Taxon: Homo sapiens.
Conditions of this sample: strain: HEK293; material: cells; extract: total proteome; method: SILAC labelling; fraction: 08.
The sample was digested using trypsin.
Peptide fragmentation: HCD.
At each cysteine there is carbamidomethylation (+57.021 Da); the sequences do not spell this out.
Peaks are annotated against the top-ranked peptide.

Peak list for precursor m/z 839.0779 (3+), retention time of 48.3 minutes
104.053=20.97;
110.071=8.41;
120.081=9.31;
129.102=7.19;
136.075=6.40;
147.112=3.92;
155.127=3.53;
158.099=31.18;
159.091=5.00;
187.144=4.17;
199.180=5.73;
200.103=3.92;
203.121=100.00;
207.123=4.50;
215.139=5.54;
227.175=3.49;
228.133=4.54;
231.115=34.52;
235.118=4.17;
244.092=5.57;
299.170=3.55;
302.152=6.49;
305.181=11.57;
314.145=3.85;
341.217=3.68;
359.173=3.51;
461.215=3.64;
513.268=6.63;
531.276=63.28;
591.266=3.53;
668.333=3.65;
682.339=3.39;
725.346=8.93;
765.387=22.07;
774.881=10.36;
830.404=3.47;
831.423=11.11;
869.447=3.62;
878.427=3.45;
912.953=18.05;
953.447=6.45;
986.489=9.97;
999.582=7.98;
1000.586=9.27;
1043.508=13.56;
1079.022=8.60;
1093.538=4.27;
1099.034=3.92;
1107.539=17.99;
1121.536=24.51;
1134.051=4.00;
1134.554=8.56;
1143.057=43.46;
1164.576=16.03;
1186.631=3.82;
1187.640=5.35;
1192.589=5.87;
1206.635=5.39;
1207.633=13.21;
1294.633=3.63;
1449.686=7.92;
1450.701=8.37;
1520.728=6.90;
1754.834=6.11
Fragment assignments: y1 +K = 147.112, y3 +TG = 305.181, y5 +PE = 531.276, y6 +H = 668.333, y7 +P = 765.387, y9 +GM = 953.447, y11 +PA = 1121.536, y14 +GRD = 1449.686, y14++ = 725.346, y15++ +V = 774.881, y16++ +I = 831.423, y17++ +Y = 912.953, y18++ +F = 986.489, y19++ +N = 1043.508, y20++ +A = 1079.022, y21++ +G = 1107.539, y22++ +A = 1143.057, y23++ +V = 1192.589, b2 +MV = 231.115, b3 +A = 302.152, b4 +G = 359.173, y1-H2O = 129.102, y5-H2O = 513.268, y21-NH3++ = 1099.034, y22-H2O++ = 1134.051, a2 = 203.121, internal AGA = 200.103, internal PH-CO = 207.123, internal VAG = 228.133, internal PH = 235.118, internal VAGA = 299.170, internal AGAN = 314.145, internal PHPE = 461.215, internal PAGMPH = 591.266, immonium M = 104.053, immonium H = 110.071, immonium F = 120.081, immonium Y = 136.075, y22-H2O++ 13C = 1134.554, y14 13C = 1450.701
Matches: {"MVAGANFYIVGRDPAGMPHPETGK": 0.99}
Mods: none
Theoretical neutral mass: 2514.2148 Da
Error: -1.2 ppm
Matched intensity: 77%
Cleavages seen: 17 of 23
From protein: Bifunctional 3'-phosphoadenosine 5'-phosphosulfate synthase 1 (PAPSS1, O43252)
Position in protein: 511-534
Stretches of unproven order: G11-D13, P14-A15, G16-M17, P20-E21, T22-G23